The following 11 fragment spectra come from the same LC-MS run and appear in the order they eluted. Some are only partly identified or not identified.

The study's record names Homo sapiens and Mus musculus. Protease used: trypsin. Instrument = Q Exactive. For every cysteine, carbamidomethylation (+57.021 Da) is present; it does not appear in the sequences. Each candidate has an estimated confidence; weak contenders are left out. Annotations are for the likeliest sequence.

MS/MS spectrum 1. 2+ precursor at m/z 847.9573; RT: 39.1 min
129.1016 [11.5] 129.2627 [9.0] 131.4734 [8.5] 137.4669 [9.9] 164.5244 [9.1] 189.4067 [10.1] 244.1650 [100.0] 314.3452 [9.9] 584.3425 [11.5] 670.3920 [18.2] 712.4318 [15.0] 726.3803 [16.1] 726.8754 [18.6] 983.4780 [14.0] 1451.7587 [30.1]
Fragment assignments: 244.1650 y2; 1451.7587 b15; 726.8754 b15++ iso1; 726.3803 b15++; 712.4318 b7; 983.4780 y10; 584.3425 b6; 129.1016 y1-H2O
Best candidate: KAAELAKGQGPGEVDPK
Match confidence: toss-up
Other candidates: -

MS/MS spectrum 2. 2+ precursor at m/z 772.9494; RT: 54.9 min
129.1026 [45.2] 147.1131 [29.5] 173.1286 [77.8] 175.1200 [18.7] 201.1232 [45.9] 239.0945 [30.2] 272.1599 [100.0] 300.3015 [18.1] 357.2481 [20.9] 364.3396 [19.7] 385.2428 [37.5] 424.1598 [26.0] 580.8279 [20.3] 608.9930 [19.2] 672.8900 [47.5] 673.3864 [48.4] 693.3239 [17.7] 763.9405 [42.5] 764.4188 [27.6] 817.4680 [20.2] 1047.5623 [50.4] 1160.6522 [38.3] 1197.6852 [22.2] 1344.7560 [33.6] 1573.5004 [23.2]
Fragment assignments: 272.1599 b3; 173.1286 a2; 1047.5623 y9; 673.3864 y12++ iso1; 672.8900 y12++; 201.1232 b2; 129.1026 y1-H2O; 763.9405 precursor-H2O++; 1160.6522 y10; 385.2428 b4; 1344.7560 y12; 147.1131 y1; 357.2481 a4; 580.8279 y10++; 817.4680 y7
Best candidate: TVALLTEKKADVEK
Match confidence: very likely
Other candidates: -
Molecular formula: C68H121N17O23
Bond coverage: 6 of 13

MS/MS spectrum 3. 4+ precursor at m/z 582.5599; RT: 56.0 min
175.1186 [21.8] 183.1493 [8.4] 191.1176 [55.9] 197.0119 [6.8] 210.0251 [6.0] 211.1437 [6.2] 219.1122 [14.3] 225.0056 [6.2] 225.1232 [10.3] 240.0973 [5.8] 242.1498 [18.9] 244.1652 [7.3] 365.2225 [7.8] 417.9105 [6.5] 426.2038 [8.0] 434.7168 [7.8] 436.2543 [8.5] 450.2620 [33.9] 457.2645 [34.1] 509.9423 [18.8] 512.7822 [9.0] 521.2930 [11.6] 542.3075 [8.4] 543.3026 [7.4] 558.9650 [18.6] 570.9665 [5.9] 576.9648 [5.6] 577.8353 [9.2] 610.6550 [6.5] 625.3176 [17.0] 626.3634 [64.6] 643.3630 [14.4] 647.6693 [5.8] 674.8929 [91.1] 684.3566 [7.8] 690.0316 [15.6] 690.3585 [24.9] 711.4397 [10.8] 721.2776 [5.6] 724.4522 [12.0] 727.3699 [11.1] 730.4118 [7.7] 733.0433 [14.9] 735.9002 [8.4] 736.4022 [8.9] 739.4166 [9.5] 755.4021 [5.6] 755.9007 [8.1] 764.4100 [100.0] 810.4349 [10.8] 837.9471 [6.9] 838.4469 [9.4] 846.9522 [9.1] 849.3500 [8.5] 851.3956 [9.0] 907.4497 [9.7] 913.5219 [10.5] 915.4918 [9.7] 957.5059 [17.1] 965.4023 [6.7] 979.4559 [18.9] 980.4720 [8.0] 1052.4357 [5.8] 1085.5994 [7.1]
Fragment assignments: 674.8929 b12++; 450.2620 b12+++; 979.4559 y11; 558.9650 y17+++; 838.4469 y17++ iso1; 851.3956 y9; 426.2038 y9++; 730.4118 b14-NH3++; 837.9471 y17++
Best candidate: AQRPEAASKRPRAGSSDAGSTVK
Match confidence: toss-up
Other candidates: -

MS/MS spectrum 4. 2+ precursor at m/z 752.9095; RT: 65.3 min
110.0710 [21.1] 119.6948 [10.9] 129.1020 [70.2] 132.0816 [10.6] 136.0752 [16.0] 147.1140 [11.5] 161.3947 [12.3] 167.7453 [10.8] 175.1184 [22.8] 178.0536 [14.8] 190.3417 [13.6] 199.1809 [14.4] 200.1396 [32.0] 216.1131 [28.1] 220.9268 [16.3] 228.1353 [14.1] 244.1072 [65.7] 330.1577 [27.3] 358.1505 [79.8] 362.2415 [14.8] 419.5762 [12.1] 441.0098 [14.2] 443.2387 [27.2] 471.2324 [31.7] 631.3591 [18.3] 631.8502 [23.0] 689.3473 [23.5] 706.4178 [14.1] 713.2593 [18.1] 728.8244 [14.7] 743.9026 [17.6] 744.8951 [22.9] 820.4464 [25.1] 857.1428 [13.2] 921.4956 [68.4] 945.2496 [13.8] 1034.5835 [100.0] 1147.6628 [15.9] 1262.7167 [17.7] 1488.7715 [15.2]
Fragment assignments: 1034.5835 y9; 358.1505 b3; 129.1020 y1-H2O; 921.4956 y8; 244.1072 b2; 200.1396 internal NI-CO; 471.2324 b4; 216.1131 a2; 330.1577 a3; 443.2387 a4; 820.4464 y7; 631.3591 y11++; 743.9026 precursor-H2O++; 1147.6628 y10; 362.2415 y3; 228.1353 internal NI; 706.4178 y6; 147.1140 y1
Best candidate: GWNILTNSEKSKK
Match confidence: near certain
Other candidates: -
Molecular formula: C66H109N19O21
Bond coverage: 8 of 12

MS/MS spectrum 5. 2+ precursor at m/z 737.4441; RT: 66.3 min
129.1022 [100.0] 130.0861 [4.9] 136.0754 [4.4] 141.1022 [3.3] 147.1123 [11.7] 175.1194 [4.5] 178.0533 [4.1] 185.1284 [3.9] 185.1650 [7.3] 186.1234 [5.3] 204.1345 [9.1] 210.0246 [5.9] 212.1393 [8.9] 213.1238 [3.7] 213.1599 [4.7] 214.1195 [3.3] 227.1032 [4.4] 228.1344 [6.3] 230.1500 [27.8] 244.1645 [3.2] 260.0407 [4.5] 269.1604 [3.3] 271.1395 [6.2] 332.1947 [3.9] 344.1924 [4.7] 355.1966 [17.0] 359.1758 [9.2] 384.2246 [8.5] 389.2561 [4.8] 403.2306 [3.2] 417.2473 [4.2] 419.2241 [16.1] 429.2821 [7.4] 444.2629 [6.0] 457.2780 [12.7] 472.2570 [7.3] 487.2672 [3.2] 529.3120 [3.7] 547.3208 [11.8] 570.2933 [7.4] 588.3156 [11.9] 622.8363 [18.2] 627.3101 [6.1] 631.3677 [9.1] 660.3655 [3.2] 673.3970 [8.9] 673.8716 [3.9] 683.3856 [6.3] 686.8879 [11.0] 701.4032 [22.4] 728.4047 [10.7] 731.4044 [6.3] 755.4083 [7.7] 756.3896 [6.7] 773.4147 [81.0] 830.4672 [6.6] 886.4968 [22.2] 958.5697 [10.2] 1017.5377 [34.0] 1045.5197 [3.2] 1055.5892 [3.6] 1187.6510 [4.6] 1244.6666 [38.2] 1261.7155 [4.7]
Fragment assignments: 129.1022 y1-H2O; 147.1123 y1; 958.5697 y9; 631.3677 y12++; 185.1650 a2; 830.4672 y8; 731.4044 y7; 130.0861 y1-NH3; 389.2561 a4; 1261.7155 y12; 213.1599 b2; 417.2473 b4; 529.3120 y10++; 403.2306 y4; 660.3655 y6
Best candidate: VLGFVKVAKEQGAK
Match confidence: very likely
Other candidates: -
Molecular formula: C68H116N18O18
Bond coverage: 8 of 13
Protein match: 4-trimethylaminobutyraldehyde dehydrogenase (ALDH9A1, P49189)

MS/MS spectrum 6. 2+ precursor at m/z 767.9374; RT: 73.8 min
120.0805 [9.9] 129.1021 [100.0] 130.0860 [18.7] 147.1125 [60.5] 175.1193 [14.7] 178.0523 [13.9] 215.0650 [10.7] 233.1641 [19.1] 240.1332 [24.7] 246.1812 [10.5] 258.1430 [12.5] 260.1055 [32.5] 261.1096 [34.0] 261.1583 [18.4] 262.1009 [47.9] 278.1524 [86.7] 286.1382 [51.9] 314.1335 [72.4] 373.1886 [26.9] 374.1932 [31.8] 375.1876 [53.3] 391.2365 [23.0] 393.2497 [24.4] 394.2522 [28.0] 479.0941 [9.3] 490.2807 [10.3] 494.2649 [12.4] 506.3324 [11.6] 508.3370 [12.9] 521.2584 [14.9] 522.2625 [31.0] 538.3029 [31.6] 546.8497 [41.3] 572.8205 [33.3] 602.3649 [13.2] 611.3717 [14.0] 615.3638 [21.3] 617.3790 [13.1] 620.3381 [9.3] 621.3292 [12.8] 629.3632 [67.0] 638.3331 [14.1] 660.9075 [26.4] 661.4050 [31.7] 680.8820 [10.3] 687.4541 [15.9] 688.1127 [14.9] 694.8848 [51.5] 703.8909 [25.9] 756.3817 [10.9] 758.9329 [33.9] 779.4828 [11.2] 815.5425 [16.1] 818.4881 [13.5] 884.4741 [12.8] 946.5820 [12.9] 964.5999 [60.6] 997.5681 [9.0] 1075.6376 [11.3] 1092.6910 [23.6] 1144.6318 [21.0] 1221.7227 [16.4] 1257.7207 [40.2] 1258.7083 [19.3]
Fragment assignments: 129.1021 y1-H2O; 278.1524 y2; 314.1335 b3; 629.3632 b11++; 964.5999 y8; 147.1125 y1; 286.1382 a3; 694.8848 b12++; 546.8497 y9++; 1257.7207 b11; 758.9329 precursor-H2O++; 572.8205 b10++; 661.4050 y11++ iso1; 538.3029 y4; 660.9075 y11++; 240.1332 internal EK-H2O; 1092.6910 y9; 391.2365 y3; 1144.6318 b10; 233.1641 internal IF-CO; 130.0860 y1-NH3; 261.1583 internal IF; 1221.7227 y10; 611.3717 y10++; 602.3649 y10-H2O++; 884.4741 b8; 258.1430 internal EK; 779.4828 y6; 756.3817 b7; 215.0650 b2; 490.2807 b9-H2O++; 120.0805 immonium F; 997.5681 b9
Best candidate: [Acetyl]-GDVEKGKKIFIMK
Match confidence: near certain
Other candidates: -
Molecular formula: C70H119N17O19S
Bond coverage: 10 of 12
Protein match: Cytochrome c (CYCS, P99999)

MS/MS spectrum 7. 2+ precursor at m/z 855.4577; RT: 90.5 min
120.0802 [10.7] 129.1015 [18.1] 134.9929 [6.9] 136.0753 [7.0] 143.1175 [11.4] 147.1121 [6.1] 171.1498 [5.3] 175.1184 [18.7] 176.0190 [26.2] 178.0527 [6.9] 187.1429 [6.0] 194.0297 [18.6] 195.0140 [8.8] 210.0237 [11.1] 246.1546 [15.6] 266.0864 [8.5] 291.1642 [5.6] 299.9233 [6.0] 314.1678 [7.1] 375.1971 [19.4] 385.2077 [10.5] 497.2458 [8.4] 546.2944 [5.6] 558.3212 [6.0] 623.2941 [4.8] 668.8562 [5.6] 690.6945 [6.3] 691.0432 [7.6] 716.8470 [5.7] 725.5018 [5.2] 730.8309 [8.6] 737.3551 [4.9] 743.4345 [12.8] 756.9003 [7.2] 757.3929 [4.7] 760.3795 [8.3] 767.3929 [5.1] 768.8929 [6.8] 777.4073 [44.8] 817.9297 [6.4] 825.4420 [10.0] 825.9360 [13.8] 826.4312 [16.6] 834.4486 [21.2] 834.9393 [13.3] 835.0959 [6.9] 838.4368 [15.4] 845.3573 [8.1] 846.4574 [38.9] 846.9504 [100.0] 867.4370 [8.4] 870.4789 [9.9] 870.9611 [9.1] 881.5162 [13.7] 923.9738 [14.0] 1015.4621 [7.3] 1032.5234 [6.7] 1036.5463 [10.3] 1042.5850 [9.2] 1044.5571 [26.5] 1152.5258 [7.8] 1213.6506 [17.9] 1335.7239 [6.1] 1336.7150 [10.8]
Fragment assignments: 846.9504 precursor-NH3++; 777.4073 y13++; 846.4574 precursor-H2O++; 375.1971 y3; 175.1184 y1; 1213.6506 y10; 246.1546 y2; 120.0802 immonium F; 497.2458 b4; 768.8929 y13-NH3++; 1335.7239 b11
Best candidate: RNPEPLRFLPDEAR
Match confidence: very likely
Other candidates: -
Molecular formula: C75H120N24O22
Bond coverage: 5 of 13

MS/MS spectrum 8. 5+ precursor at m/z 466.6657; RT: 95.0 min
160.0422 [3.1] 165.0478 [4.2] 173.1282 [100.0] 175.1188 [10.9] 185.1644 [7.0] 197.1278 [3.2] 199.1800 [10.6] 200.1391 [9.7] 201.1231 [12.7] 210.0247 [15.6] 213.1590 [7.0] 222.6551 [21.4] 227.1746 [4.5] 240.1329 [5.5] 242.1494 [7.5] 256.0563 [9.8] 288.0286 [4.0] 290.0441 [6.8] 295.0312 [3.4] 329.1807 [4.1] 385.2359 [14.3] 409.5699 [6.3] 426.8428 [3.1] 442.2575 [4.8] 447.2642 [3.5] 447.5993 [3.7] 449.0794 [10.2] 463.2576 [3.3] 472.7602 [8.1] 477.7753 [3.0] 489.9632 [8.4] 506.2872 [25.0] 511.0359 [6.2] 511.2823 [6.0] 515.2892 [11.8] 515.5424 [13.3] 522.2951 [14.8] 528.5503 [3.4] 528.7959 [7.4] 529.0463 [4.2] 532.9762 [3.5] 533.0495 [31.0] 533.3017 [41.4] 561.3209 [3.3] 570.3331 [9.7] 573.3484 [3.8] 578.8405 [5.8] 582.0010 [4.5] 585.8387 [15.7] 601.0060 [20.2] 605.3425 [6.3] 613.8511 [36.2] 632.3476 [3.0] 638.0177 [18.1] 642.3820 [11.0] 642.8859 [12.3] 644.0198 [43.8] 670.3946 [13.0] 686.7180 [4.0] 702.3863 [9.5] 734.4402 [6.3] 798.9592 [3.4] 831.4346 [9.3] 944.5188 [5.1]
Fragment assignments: 522.2951 b5-NH3; 642.8859 b11++; 175.1188 y1; 570.3331 b10-NH3++; 702.3863 y6-H2O; 472.7602 b8++; 578.8405 b10++; 240.1329 b2-H2O; 944.5188 b8; 442.2575 b4; 463.2576 precursor-NH3^5
Best candidate: EKLAPLYELVKEVPCASVKR
Match confidence: very likely
Other candidates: -
Molecular formula: C105H177N27O30S
Bond coverage: 5 of 19
Protein match: Complement component C7 (C7, D3YXF5)

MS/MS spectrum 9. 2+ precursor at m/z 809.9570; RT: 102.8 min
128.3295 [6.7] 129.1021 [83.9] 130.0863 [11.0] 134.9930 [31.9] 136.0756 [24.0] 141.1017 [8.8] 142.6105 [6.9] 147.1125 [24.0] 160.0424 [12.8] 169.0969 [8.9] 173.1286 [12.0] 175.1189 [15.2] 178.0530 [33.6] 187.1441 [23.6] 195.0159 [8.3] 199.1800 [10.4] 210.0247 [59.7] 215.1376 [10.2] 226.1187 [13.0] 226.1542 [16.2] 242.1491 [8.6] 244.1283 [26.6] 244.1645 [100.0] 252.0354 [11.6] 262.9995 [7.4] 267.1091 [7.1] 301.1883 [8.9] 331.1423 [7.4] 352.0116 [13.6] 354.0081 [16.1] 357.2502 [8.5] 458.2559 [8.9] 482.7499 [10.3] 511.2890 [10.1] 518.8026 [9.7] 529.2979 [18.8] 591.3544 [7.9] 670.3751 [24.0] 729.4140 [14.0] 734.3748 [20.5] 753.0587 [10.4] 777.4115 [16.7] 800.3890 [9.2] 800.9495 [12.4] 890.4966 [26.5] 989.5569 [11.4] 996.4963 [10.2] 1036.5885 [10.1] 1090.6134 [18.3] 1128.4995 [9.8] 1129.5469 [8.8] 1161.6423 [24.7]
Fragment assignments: 244.1645 y2; 129.1021 y1-H2O; 890.4966 y8; 1161.6423 y11; 136.0756 immonium Y; 147.1125 y1; 187.1441 a2; 529.2979 b5; 1090.6134 y10; 777.4115 y7; 226.1542 y2-H2O; 729.4140 b7; 800.9495 precursor-H2O++; 989.5569 y9; 130.0863 y1-NH3; 215.1376 b2; 511.2890 b5-H2O; 301.1883 internal KAT; 458.2559 b4; 357.2502 y3; 591.3544 y5
Best candidate: TLDKATVLGEYALPK
Match confidence: near certain
Other candidates: -
Molecular formula: C74H123N17O23
Bond coverage: 10 of 14
Protein match: 1,25-dihydroxyvitamin D(3) 24-hydroxylase, mitochondrial (CYP24A1, Q07973)

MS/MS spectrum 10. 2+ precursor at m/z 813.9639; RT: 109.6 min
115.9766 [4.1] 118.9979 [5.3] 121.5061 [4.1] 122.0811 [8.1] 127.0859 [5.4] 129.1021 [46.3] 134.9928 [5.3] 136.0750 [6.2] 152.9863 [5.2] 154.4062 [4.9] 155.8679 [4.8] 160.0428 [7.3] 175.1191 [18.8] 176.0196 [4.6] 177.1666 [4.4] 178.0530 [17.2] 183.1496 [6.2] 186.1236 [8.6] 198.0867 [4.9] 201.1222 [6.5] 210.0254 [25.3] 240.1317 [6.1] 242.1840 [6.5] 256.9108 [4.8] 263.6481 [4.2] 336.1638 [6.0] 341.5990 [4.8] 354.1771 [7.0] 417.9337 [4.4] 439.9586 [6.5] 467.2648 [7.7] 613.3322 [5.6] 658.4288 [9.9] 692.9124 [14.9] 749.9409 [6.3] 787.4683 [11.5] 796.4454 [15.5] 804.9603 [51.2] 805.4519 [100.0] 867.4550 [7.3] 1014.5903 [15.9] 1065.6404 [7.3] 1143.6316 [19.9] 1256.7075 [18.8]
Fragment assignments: 805.4519 precursor-NH3++; 804.9603 precursor-H2O++; 1143.6316 y9; 175.1191 y1; 1256.7075 y10; 1014.5903 y8; 692.9124 y11++; 787.4683 y6; 658.4288 y5; 467.2648 b4-NH3; 354.1771 b3-NH3; 749.9409 y12++; 613.3322 b5
Best candidate: QNKLEQVEKELLR
Match confidence: near certain
Other candidates: -
Molecular formula: C70H123N21O23
Bond coverage: 8 of 12
Protein match: ATP synthase peripheral stalk subunit OSCP, mitochondrial (ATP5PO, P48047)

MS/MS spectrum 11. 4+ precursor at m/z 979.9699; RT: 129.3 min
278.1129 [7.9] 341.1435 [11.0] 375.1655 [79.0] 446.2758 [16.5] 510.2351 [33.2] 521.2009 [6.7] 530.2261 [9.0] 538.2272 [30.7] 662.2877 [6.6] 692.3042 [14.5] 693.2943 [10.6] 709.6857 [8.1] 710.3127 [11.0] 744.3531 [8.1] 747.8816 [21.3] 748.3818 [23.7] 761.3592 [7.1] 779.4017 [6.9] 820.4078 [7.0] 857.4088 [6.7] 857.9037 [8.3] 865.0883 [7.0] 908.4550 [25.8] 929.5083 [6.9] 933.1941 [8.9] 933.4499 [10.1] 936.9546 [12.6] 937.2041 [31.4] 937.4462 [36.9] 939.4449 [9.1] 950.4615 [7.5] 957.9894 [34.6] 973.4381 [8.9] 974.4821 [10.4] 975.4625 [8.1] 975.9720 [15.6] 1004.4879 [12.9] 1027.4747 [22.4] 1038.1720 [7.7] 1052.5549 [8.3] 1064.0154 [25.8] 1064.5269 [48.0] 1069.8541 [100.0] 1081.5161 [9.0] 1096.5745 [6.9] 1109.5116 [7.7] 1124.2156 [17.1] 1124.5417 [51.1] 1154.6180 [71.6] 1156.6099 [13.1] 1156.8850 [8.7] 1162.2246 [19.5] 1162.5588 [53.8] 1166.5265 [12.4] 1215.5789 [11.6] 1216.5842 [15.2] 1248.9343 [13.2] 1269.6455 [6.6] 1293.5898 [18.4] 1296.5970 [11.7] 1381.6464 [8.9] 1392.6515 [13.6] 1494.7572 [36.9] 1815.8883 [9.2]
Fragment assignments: 1069.8541 y29+++; 375.1655 internal PYN; 1154.6180 y10; 1162.5588 y31+++ iso1; 1124.5417 y30+++ iso1; 1494.7572 y13; 957.9894 y17++; 937.2041 y33++++ iso1; 538.2272 internal PYNY; 908.4550 y16++; 748.3818 y13++ iso1; 747.8816 y13++; 1162.2246 y31+++; 1124.2156 y30+++; 446.2758 y3; 1216.5842 y32+++; 692.3042 b6-H2O; 1248.9343 y33+++; 1004.4879 y27+++; 936.9546 y33++++; 341.1435 internal PQD; 710.3127 b6; 1815.8883 y16; 530.2261 b5-NH3; 709.6857 y19+++; 975.4625 precursor-H2O++++; 278.1129 internal YN; 929.5083 y8; 1269.6455 y11; 662.2877 internal PSHPQD
Best candidate: ATPYNYPVPVRDDGNMPDVPSHPQDPQGPSLEWLK
Match confidence: very likely
Other candidates: -
Molecular formula: C175H258N46O55S
Bond coverage: 14 of 34
Protein match: NADH dehydrogenase [ubiquinone] 1 alpha subcomplex subunit 3 (NDUFA3, O95167)